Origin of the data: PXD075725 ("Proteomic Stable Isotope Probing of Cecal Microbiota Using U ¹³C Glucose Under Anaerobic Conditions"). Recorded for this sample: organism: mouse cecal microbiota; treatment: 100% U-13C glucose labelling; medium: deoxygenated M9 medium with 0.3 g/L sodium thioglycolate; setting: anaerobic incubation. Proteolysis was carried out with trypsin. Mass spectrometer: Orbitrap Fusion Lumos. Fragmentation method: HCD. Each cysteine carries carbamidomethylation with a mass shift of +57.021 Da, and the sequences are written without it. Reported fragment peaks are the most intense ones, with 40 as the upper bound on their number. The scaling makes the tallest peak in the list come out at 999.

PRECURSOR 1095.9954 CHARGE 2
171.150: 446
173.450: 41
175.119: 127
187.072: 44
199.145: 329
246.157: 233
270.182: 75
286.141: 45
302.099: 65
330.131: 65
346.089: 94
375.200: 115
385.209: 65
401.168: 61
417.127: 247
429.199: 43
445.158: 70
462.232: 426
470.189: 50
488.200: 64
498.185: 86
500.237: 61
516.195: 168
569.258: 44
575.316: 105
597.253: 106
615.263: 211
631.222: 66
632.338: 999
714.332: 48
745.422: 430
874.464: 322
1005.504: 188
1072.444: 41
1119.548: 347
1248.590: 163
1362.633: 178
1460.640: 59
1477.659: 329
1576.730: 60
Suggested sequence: VVADDDVDNENMEIGLSEAR
Chance of being right: 99%
Lower-ranked matches: none found
Theoretical neutral mass: 2189.9747 Da
Mass error: +0.7 ppm
Explained intensity: 92%
Backbone bonds with an ion: 18 of 19
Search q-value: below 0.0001
Precursor neutral mass: 2189.976 Da
Order not shown by the fragments: none
Assignments:
a2	171.150
y1	175.119
int. AD	187.072
b2	199.145
y2	246.157
b3	270.182
int. VAD	286.141
int. ADD	302.099
int. DDV	330.131
int. DDD	346.089
y3	375.200
b4	385.209
int. VADD	401.168
int. ADDD	417.127
int. DDDV	445.158
y4	462.232
b5	500.237
y5	575.316
b6-H2O	597.253
b6	615.263
y6	632.338
b7	714.332
y7	745.422
y8	874.464
y9	1005.504
b10	1072.444
y10	1119.548
y11	1248.590
y12	1362.633
y13-NH3	1460.640
y13	1477.659
y14	1576.730